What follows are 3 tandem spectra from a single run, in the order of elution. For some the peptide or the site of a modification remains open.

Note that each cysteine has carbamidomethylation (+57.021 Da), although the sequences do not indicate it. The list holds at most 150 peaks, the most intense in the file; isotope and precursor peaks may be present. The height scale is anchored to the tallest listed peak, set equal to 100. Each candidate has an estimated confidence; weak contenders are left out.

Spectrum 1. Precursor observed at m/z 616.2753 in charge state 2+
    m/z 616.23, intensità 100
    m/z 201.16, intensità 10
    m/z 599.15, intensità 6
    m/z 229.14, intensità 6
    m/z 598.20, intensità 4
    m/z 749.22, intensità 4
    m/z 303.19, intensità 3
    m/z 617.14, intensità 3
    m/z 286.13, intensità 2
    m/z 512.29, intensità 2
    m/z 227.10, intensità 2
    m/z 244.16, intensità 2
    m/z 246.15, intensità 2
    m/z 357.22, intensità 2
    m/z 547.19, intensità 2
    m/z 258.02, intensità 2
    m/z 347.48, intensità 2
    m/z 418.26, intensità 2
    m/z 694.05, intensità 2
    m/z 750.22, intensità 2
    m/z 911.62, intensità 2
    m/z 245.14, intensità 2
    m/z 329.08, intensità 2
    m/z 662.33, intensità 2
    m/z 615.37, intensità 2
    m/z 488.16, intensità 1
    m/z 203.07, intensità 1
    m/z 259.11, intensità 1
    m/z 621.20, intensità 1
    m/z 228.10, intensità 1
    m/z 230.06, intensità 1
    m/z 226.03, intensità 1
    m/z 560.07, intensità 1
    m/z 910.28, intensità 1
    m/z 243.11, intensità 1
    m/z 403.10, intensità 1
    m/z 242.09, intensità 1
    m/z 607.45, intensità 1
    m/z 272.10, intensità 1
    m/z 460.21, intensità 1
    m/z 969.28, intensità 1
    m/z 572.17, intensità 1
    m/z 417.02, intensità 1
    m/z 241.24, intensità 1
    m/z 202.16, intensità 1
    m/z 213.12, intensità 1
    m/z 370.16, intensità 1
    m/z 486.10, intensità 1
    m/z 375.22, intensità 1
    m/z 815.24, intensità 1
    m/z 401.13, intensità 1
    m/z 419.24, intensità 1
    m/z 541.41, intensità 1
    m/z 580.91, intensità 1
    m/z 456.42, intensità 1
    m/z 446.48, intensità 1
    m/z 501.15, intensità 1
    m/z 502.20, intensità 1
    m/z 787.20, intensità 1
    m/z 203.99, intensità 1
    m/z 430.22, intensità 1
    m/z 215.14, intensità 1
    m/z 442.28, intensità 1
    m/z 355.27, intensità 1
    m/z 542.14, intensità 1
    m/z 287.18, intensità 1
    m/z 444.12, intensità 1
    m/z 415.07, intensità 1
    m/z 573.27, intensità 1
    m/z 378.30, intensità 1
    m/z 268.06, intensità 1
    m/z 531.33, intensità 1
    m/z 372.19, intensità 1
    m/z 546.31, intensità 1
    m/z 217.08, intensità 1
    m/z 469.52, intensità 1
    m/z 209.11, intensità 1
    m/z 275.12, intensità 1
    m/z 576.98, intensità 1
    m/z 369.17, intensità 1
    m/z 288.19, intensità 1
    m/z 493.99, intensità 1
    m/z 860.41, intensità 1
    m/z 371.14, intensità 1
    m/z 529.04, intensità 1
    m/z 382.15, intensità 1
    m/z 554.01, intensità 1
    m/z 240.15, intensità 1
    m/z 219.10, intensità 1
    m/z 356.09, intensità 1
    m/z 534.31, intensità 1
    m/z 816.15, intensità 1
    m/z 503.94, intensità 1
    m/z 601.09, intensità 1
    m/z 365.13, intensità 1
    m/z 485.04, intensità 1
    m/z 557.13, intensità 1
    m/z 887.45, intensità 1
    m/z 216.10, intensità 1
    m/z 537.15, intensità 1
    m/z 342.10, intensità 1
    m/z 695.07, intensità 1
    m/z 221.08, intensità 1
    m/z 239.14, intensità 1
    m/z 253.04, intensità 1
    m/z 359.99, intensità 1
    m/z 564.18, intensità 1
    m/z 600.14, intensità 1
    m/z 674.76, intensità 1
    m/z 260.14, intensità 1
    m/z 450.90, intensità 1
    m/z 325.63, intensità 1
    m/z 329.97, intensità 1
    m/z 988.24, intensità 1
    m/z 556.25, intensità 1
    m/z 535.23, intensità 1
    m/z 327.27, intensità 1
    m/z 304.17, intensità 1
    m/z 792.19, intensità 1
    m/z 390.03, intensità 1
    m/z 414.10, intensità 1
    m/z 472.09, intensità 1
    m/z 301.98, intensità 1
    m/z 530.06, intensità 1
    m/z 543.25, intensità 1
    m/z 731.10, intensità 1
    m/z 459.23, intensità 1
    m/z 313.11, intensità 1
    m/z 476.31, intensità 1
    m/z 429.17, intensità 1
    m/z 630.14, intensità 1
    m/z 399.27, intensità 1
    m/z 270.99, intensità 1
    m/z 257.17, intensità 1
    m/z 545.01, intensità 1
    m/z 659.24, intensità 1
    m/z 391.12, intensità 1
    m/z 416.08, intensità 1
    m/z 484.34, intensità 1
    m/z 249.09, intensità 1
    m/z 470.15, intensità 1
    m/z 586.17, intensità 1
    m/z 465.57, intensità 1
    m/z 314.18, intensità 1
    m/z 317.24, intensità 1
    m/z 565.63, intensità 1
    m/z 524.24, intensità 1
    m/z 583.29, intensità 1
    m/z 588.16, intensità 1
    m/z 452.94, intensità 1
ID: not identified

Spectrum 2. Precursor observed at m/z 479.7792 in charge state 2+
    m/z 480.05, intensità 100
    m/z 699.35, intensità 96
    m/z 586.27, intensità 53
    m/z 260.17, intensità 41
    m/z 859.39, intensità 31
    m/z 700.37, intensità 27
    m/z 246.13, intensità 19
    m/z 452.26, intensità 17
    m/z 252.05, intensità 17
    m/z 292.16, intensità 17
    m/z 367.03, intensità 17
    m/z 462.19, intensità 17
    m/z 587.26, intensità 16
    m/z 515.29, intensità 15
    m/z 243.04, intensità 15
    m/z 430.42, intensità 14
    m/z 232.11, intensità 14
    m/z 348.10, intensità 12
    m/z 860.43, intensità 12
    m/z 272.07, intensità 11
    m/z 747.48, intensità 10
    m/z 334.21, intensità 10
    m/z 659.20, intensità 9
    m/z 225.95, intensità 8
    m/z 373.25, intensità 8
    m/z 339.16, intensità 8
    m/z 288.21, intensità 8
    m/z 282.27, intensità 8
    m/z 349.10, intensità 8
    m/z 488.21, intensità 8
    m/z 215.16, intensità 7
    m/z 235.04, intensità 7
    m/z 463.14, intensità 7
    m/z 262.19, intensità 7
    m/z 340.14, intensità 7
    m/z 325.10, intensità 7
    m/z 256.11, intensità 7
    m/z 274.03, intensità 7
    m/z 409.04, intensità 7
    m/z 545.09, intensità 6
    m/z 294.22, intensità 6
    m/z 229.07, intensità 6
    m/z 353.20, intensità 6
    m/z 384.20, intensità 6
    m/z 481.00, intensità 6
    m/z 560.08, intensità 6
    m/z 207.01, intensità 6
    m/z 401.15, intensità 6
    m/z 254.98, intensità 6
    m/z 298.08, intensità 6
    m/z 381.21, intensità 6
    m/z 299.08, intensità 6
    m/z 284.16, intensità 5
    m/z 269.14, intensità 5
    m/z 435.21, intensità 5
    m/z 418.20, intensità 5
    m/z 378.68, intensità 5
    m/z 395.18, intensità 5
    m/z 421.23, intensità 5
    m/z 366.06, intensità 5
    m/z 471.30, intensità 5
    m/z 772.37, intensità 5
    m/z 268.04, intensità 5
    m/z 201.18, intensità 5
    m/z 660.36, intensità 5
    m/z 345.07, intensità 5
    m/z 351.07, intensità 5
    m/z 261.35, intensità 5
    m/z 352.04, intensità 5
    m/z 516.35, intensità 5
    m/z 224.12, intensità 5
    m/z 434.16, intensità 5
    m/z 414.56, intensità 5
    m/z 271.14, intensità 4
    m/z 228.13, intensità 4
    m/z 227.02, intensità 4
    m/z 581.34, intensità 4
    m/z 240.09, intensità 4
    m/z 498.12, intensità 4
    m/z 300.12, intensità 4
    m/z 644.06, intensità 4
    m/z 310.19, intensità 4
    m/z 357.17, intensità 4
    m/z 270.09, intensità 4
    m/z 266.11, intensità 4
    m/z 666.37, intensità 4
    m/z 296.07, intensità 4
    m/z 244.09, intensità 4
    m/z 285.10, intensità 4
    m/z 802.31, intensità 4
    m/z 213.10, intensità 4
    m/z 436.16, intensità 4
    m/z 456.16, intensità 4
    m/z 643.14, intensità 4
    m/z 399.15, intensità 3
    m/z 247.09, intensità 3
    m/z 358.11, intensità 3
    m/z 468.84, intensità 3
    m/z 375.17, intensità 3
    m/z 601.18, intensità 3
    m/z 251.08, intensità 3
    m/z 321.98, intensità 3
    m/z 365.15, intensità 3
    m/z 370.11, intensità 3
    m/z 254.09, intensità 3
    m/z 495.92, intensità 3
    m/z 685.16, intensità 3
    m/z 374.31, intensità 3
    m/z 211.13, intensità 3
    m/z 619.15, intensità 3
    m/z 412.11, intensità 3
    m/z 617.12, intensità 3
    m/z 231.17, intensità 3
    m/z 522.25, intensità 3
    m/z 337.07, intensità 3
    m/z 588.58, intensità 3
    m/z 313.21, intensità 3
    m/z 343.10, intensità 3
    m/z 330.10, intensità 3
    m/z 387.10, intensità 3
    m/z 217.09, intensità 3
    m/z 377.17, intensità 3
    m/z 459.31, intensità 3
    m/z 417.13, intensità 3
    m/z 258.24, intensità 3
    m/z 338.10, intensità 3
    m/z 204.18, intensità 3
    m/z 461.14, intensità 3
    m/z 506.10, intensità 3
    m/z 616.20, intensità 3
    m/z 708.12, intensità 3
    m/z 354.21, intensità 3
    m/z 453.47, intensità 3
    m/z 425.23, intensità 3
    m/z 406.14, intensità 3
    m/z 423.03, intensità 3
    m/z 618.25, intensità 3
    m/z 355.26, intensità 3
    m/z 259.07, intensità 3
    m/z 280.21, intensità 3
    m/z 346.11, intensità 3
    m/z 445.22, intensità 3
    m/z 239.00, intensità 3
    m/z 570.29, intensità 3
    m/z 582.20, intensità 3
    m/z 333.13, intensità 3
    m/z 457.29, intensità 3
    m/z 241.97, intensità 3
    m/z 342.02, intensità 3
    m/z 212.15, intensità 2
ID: VCLANIIR
Chance of being right: 95%
Error: +0.9 ppm | Explained intensity: 32% | Protein's organism: Bacillus subtilis
Annotated peaks:
mz,ion
232.11,a2+
243.04,b2-NH3+
260.17,b2+
288.21,y2+
373.25,b3+
374.31,b3+ isotope
430.42,y7++
515.29,y4+
516.35,y4+ isotope
586.27,y5+
587.26,y5+ isotope
699.35,y6+
700.37,y6+ isotope
859.39,y7+
860.43,y7+ isotope

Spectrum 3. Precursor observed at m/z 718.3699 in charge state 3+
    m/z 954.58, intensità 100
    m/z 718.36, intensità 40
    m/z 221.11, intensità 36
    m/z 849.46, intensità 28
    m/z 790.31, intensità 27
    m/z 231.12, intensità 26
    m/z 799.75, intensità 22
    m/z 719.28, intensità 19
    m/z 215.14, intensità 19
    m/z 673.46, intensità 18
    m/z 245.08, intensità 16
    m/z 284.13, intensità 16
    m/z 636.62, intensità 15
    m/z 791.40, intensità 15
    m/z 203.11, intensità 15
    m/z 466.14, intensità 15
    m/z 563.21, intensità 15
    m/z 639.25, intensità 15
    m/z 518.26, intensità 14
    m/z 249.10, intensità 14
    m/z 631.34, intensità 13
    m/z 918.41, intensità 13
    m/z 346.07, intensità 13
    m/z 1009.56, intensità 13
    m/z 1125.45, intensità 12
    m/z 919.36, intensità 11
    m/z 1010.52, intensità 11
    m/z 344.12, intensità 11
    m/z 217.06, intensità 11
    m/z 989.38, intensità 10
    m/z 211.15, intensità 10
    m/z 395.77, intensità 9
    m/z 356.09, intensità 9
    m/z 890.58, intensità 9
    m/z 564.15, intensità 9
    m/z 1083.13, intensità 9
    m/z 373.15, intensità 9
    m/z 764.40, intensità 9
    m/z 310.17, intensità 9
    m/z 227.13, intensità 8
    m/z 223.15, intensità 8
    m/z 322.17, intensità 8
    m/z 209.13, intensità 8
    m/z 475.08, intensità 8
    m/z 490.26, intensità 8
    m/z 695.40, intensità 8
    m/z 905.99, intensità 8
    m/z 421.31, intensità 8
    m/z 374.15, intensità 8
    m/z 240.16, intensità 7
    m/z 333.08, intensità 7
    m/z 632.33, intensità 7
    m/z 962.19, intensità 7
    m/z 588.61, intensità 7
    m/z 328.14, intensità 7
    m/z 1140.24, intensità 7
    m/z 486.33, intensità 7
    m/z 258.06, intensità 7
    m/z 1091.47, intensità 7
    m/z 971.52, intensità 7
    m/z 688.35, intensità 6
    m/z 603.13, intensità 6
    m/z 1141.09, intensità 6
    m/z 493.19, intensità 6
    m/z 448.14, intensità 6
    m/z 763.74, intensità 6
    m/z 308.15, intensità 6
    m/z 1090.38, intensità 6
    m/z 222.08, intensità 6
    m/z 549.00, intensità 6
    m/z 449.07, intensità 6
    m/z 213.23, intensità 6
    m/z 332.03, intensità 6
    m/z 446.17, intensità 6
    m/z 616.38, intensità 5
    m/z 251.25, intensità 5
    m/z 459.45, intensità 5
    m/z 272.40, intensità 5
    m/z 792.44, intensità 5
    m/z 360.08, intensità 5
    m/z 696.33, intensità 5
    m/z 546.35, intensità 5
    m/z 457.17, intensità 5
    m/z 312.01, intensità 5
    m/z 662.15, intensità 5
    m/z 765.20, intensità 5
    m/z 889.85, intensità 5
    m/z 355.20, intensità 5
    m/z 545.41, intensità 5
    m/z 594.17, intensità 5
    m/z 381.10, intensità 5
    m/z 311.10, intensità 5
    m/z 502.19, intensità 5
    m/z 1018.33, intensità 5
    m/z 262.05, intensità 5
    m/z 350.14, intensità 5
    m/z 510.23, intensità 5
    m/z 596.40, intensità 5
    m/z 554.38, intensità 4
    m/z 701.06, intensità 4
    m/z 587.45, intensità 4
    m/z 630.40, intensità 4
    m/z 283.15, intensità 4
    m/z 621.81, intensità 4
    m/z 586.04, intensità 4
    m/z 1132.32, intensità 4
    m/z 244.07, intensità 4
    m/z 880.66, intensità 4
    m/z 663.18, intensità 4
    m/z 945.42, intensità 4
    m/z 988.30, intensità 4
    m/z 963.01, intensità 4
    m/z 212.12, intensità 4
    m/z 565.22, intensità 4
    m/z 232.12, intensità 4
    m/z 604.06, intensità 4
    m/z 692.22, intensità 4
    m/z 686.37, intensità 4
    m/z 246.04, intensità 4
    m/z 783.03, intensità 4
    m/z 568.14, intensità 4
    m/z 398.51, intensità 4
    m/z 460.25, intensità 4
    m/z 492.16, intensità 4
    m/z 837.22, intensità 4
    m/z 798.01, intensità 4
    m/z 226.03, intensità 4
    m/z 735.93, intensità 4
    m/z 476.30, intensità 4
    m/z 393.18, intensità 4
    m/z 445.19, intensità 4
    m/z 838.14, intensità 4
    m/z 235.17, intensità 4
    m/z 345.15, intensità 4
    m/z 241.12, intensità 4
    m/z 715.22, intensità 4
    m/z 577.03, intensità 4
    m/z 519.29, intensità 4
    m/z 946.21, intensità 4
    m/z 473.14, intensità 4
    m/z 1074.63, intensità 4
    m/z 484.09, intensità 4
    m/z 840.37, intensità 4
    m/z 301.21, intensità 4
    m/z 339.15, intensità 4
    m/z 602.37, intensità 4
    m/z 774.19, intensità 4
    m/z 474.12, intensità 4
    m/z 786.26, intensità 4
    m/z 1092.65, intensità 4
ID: no reliable match

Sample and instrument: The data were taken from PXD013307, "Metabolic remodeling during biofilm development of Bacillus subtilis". Sample origin: Bacillus subtilis subsp. subtilis NCIB 3610 = ATCC 6051 = DSM 10. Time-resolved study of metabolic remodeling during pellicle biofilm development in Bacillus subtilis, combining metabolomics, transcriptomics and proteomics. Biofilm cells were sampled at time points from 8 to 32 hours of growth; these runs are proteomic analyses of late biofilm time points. Recorded for this sample: strain: NCIB 3610; material: pellicle biofilm cells; time: 32 h. Digested with trypsin. The method of fragmentation was HCD. Fragment masses are of low resolution, good to about 0.5 m/z.